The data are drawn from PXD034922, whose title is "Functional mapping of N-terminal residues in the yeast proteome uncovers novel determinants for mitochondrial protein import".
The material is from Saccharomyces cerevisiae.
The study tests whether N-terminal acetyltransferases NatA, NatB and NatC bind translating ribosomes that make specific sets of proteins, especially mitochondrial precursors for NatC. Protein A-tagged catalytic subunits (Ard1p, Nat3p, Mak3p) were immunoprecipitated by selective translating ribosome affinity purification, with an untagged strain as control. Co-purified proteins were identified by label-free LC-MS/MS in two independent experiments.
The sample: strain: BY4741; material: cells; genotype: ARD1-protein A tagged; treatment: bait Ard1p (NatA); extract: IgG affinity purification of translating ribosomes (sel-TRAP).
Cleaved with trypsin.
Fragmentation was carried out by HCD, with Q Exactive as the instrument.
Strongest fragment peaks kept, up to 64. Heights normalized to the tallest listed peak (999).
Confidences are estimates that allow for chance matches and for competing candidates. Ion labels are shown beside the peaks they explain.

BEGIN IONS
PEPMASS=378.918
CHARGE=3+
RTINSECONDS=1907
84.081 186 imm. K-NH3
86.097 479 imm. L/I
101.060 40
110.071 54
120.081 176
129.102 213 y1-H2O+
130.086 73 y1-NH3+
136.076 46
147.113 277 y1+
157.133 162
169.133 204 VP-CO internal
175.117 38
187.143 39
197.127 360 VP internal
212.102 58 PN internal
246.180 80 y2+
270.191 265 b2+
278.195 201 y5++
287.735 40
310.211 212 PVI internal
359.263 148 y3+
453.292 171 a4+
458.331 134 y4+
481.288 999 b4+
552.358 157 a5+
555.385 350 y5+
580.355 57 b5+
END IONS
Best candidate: RIPNVPVIVK (near certain, 99%)
Molecular formula: C53H95N15O12
Calculated monoisotopic mass: 1133.7285 Da
Backbone bonds with an ion: 7 of 9
Protein: Large ribosomal subunit protein uL15 (RPL28, P02406)
Residues: 117-126
Protein's organism: Saccharomyces cerevisiae
Observed mass: 1133.732 Da
Specificity: one end was not made by the enzyme
Order not shown by the fragments: R1-I2, P3-N4